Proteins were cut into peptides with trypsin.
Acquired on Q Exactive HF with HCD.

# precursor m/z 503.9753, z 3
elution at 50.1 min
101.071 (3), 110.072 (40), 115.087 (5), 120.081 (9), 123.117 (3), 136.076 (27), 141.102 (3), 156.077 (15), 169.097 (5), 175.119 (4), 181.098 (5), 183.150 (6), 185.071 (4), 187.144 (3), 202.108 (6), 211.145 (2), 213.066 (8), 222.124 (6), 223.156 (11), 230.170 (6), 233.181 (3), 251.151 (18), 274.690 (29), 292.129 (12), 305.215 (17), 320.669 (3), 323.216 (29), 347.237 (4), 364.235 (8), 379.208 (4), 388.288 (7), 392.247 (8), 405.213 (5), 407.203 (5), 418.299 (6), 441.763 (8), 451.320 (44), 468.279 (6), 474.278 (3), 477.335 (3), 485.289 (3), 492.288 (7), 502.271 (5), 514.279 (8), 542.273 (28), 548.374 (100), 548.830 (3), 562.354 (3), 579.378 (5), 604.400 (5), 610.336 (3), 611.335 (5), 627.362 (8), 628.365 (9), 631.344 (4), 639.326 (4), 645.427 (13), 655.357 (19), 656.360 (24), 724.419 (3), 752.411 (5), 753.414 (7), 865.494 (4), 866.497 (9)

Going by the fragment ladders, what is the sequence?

The neutral mass is 1508.904 Da for the 3+ precursor at m/z 503.9753.

y ladder, read from the C-terminal end, beginning with water plus a proton (19.018):
y1 451.320: +432.302 = K(+304.21)
y2 548.374: +97.054 = P
y3 645.427: +97.053 = P
Subtract the last y ion from the whole peptide (MH+): 864.48 = a gap of unknown composition

Series: b; read from: N-terminus; start: a proton (1.007):
b2 292.129: +291.122 = maybe Q + Y; order not shown
b3 405.213: +113.084 = L/I
b4 542.273: +137.060 = H
b5 655.357: +113.084 = L/I
b6 752.411: +97.054 = P
b7 865.494: +113.083 = L/I
Subtracting water and the last b ion from MH+: 626.41 = a gap of unknown composition

The steps fix [291.122]LHLPLPPK(tmtpro), where a mass stands for residues that they leave open. Mass does not tell L from I, so L stands for either.

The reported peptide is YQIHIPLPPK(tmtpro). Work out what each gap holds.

291.122: YQ, 291.122 by calculation
Its calculated mass is 1508.904 Da, and the precursor gives 1508.904.

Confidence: very high
Identified fragments: Q immonium 101.07, H immonium 110.07, Y immonium 136.08, internal IP-CO 183.15, internal IP 211.15, internal IH-CO 223.16, internal IH 251.15, y2++ 274.69, b2 292.13, cleaved tag 305.22, y3++ 323.22, internal IHI 364.24, internal QIH 379.21, b3 405.21, y1 451.32, a4 514.28, b4 542.27, y2 548.37, a5 627.36, y3 645.43, b5 655.36, a6 724.42, b6 752.41, b7 865.49